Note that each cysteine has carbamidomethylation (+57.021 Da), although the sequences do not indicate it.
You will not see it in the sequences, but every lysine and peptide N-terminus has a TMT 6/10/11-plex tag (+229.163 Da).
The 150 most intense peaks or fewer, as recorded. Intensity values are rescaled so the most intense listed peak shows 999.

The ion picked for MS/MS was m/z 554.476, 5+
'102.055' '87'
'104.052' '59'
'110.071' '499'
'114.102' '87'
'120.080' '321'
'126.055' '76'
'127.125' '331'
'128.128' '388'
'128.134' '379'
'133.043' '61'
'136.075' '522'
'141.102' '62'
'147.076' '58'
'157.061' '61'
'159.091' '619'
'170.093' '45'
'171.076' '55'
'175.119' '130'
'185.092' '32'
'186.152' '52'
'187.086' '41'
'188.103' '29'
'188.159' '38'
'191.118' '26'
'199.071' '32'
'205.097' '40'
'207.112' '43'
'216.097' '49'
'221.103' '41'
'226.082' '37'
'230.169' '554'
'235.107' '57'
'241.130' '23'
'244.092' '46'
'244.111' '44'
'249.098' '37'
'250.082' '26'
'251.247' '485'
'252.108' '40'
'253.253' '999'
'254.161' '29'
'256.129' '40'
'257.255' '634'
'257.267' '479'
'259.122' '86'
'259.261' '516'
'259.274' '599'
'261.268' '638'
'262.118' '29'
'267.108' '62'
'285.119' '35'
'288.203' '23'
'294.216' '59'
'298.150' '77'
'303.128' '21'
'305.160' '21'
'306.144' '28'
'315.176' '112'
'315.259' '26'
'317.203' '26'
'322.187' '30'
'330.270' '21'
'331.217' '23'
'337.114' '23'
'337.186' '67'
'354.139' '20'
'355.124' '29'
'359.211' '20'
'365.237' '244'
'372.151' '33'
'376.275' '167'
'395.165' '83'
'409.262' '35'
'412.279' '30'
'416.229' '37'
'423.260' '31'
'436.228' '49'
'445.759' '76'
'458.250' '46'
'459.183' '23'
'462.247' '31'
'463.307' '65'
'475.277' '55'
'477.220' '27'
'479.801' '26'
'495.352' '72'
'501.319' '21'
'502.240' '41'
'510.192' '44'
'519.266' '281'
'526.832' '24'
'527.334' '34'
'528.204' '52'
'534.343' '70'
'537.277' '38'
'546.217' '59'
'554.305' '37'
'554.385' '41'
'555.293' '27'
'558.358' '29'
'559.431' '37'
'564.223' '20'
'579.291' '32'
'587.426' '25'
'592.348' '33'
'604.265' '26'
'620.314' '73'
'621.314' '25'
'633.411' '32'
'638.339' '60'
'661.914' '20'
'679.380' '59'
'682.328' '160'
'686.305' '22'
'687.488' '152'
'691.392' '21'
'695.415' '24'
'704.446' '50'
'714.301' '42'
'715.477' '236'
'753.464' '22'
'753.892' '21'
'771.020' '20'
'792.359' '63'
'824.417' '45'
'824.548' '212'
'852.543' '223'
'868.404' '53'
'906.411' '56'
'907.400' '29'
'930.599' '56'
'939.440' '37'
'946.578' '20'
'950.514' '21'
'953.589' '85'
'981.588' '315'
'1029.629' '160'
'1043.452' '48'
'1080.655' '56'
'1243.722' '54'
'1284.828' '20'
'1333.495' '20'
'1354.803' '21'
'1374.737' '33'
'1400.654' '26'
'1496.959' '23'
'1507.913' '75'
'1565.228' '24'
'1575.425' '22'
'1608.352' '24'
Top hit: KQHEVYAAFEHNGDM(ox)TNFR (confidence 0.99)
Mods: oxidation on M15 | Chemical formula: C116[13C]8H184N32[15N]2O36S | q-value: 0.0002 | Protein match: Vitellinogen open beta-sheet domain-containing protein (MGAL_10B011716, A0A8B6HL13) | Observed mass: 2767.344 Da | Residues whose order the peaks leave open: A7-N12, G13-M15
Peak labels: y1 +R 175.119; y2 +F 322.187; y3 +N 436.228; y4 +T 537.277; b1 +K 587.426; b1^2+ 294.216; b2 +Q 715.477; b3 +H 852.543; b4 +E 981.588; b5 +V 1080.655; b6 +Y 1243.722; b12^3+ 638.339; y2-NH3 305.160; y4-H2O 519.266; y5-CH4SO 620.314; y7-CH4SO 792.359; y8-CH4SO 906.411; a1 559.431; a2 687.488; a3 824.548; a4 953.589; internal-YAA 306.144; internal-QHE 395.165; E immonium 102.055; M immonium 104.052; H immonium 110.071; F immonium 120.080; Y immonium 136.075; tag ion 230.169; tag reporter 127.125; tag reporter 128.128; tag reporter 128.134; y5-CH4SO 13C 621.314

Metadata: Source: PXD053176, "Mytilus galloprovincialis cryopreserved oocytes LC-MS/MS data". Taxonomy: Mytilus galloprovincialis. Protein extraction, acetone precipitation, TCEP reduction, iodoacetamide alkylation, trypsin digestion, TMT10plex labelling, multiplexing and pre-fractionation into 8 fractions; LC-ESI-MS/MS on an LTQ Orbitrap Elite. Experimental condition: material: oocytes; multiplexed conditions: seawater control, DMSO 1.5 M, ethylene glycol 1.5 M, each cryoprotectant with flash freezing or monitored slow freezing; fraction: 5. Enzyme used for proteolysis: trypsin. These spectra were measured on LTQ Orbitrap Elite.